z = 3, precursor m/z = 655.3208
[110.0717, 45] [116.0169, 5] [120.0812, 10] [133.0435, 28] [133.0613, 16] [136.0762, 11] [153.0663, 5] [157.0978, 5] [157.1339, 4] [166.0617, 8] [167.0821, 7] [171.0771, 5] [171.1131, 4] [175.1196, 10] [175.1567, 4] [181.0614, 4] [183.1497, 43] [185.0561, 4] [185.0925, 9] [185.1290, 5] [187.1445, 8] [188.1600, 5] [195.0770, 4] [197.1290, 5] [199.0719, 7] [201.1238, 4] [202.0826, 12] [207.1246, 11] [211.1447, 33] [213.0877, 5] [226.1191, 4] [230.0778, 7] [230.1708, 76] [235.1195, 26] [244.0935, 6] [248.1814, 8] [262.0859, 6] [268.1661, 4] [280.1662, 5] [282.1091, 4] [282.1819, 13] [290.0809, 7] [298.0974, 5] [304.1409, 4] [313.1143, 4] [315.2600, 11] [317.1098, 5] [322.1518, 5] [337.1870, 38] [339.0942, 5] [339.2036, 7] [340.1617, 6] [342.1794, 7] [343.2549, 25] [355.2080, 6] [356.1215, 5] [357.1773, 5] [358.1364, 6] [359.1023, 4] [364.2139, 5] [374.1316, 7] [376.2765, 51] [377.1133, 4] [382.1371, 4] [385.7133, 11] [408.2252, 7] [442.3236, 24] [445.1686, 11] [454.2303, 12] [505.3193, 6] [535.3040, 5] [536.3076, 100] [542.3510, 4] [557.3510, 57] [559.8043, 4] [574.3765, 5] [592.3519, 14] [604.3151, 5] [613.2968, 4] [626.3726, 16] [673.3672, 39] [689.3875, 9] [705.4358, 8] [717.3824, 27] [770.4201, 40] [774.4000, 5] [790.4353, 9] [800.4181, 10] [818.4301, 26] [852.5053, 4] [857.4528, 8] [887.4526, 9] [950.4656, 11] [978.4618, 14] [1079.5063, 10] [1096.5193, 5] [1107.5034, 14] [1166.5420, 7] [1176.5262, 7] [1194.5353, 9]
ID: [TMT6plex]-LVN[Deamidated]C[Carbamidomethyl]TC[Carbamidomethyl]ESPHC[Carbamidomethyl]K[TMT6plex]
Chance of being right: 0.99
Next best: -
Modified residues: a TMT 6/10/11-plex tag on the N-terminus, deamidation on N3, carbamidomethylation on C4, carbamidomethylation on C6, carbamidomethylation on C11 and a TMT 6/10/11-plex tag on K12
Molecular formula: C75[13C]8H136N20[15N]2O26S3
Mass error: +2.0 ppm
Share of listed intensity explained: 63%
Backbone bonds with an ion: 11 of 11
Organism: Mus musculus
Measured neutral mass: 1962.941 Da
Order not shown by the fragments: none
What each peak is: 110.0717: imm(H); 133.0435: imm(C(cam)); 157.0978: int SP-CO; 167.0821: int SP-H2O; 185.0925: int SP; 207.1246: int PH-CO; 230.1708: whole tag; 235.1195: int PH; 262.0859: int C[Carbamidomethyl]T; 290.0809: int C[Carbamidomethyl]E; 298.0974: int HC[Carbamidomethyl]; 304.1409: int SPH-H2O; 315.2600: a1; 322.1518: int SPH; 337.1870: y3^2; 343.2549: b1; 359.1023: int N[Deamidated]C[Carbamidomethyl]T-H2O; 376.2765: y1; 377.1133: int N[Deamidated]C[Carbamidomethyl]T; 385.7133: y4^2; 442.3236: b2; 536.3076: y2; 557.3510: b3; 673.3672: y3; 689.3875: a4; 717.3824: b4; 770.4201: y4; 790.4353: a5; 800.4181: b5-H2O; 818.4301: b5; 857.4528: y5; 950.4656: a6; 978.4618: b6; 1079.5063: a7; 1107.5034: b7; 1166.5420: a8; 1176.5262: b8-H2O; 1194.5353: b8

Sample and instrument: The sample under study is from Mus musculus. Experimental condition: strain: C57BL/6J; material: pancreatic islets.